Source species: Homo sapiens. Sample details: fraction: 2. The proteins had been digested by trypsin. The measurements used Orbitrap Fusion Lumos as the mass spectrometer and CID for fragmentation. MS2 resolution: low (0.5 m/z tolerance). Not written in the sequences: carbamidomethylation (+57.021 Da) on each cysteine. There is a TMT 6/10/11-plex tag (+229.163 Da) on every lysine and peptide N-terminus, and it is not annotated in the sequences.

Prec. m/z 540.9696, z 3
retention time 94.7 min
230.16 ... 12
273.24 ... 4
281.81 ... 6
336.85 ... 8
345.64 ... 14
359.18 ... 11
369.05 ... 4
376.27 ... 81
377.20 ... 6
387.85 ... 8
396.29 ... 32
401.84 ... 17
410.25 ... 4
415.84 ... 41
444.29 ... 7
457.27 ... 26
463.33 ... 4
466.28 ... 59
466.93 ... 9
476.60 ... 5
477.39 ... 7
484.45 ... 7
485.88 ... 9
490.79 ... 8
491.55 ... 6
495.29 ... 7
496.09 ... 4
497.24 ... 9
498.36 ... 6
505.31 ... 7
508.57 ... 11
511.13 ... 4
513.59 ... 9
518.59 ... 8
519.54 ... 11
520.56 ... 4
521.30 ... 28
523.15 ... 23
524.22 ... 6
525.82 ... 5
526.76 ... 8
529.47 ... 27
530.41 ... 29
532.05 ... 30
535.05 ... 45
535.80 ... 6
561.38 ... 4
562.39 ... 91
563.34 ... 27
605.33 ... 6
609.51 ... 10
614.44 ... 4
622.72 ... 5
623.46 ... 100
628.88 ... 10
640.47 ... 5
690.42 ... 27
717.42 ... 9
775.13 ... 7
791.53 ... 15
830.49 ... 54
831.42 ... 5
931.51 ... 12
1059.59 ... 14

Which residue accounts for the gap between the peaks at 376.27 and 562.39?
Measured gap 186.12 versus residue mass 186.08: a match to tryptophan (W).

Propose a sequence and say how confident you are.
WM(ox)PGITQWK
Confidence: almost certain
Next best: n/a

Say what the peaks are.
y2++ = 281.81 | b4++ or y1-NH3 = 359.18 | y1 = 376.27 | y1 M+1 = 377.20 | y4++ = 396.29 | b5++ = 415.84 | b6-H2O++ = 457.27 | b6++ = 466.28 | prec-H2O+++ = 535.05 | y2 = 562.39 | b8-H2O++ = 614.44 | b8++ = 623.46 | y3 = 690.42 | b4 = 717.42 | y4 = 791.53 | b5 = 830.49 | b5 M+1 = 831.42 | b6 = 931.51 | b7 = 1059.59

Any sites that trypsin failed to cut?
Missed sites: 0.

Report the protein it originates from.
RNA cytosine C(5)-methyltransferase NSUN2 (NSUN2, Q08J23), residues 357 to 365.

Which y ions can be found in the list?
y1, y2, y3 and y4.